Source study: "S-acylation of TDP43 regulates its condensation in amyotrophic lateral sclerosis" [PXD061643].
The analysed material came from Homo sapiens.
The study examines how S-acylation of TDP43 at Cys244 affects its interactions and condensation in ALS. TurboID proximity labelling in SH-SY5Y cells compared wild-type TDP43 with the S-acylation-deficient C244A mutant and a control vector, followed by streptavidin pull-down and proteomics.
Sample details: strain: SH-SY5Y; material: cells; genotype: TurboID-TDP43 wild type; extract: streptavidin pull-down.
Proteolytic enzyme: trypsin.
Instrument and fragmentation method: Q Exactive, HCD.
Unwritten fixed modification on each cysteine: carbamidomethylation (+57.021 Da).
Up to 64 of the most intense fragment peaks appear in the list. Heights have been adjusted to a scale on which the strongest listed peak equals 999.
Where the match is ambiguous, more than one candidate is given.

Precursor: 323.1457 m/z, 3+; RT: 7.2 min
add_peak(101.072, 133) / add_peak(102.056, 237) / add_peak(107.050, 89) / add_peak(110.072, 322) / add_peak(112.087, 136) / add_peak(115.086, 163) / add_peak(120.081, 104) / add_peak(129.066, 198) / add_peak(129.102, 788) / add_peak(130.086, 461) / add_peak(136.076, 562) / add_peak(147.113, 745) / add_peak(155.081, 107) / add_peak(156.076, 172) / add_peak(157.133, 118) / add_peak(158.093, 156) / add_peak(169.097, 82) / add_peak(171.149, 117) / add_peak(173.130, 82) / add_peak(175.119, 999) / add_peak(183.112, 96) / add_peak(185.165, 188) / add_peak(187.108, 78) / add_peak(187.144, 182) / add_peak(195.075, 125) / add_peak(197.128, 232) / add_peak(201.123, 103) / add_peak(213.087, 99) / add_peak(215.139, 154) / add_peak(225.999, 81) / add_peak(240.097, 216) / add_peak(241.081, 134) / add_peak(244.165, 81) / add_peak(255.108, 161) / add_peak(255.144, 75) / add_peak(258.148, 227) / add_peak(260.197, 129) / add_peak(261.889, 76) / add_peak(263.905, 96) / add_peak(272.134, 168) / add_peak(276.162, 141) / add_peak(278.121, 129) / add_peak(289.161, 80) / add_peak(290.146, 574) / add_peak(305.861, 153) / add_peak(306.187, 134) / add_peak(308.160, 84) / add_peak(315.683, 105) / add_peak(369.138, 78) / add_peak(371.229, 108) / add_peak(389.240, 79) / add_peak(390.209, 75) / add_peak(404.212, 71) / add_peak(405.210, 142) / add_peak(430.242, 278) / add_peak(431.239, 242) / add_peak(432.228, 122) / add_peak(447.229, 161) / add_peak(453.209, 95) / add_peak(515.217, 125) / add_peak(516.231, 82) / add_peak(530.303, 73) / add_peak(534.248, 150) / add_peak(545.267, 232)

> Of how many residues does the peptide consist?
7 residues long.

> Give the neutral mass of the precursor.
Applying (m/z − 1.00728) × 3 yields 966.415 Da.

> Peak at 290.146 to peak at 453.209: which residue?
The spacing comes out at 163.063. That corresponds to tyrosine (Y), residue mass 163.063.

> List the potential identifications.
- DRENYDR (probable)

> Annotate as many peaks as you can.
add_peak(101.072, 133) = none / add_peak(102.056, 237) = E immonium / add_peak(107.050, 89) = none / add_peak(110.072, 322) = none / add_peak(112.087, 136) = R-NH3 immonium / add_peak(115.086, 163) = none / add_peak(120.081, 104) = none / add_peak(129.066, 198) = none / add_peak(129.102, 788) = none / add_peak(130.086, 461) = none / add_peak(136.076, 562) = Y immonium / add_peak(147.113, 745) = none / add_peak(155.081, 107) = none / add_peak(156.076, 172) = none / add_peak(157.133, 118) = none / add_peak(158.093, 156) = y1-NH3 / add_peak(169.097, 82) = none / add_peak(171.149, 117) = none / add_peak(173.130, 82) = none / add_peak(175.119, 999) = y1 / add_peak(183.112, 96) = none / add_peak(185.165, 188) = none / add_peak(187.108, 78) = none / add_peak(187.144, 182) = none / add_peak(195.075, 125) = none / add_peak(197.128, 232) = none / add_peak(201.123, 103) = none / add_peak(213.087, 99) = none / add_peak(215.139, 154) = none / add_peak(225.999, 81) = none / add_peak(240.097, 216) = none / add_peak(241.081, 134) = none / add_peak(244.165, 81) = none / add_peak(255.108, 161) = b2-NH3 / add_peak(255.144, 75) = none / add_peak(258.148, 227) = none / add_peak(260.197, 129) = none / add_peak(261.889, 76) = none / add_peak(263.905, 96) = none / add_peak(272.134, 168) = b2 / add_peak(276.162, 141) = none / add_peak(278.121, 129) = none / add_peak(289.161, 80) = none / add_peak(290.146, 574) = y2 / add_peak(305.861, 153) = none / add_peak(306.187, 134) = none / add_peak(308.160, 84) = none / add_peak(315.683, 105) = none / add_peak(369.138, 78) = none / add_peak(371.229, 108) = none / add_peak(389.240, 79) = none / add_peak(390.209, 75) = none / add_peak(404.212, 71) = none / add_peak(405.210, 142) = none / add_peak(430.242, 278) = none / add_peak(431.239, 242) = none / add_peak(432.228, 122) = none / add_peak(447.229, 161) = none / add_peak(453.209, 95) = y3 / add_peak(515.217, 125) = b4 / add_peak(516.231, 82) = none / add_peak(530.303, 73) = none / add_peak(534.248, 150) = none / add_peak(545.267, 232) = none

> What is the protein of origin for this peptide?
Probable ATP-dependent RNA helicase DDX5 (DDX5, P17844), residues 510 to 516.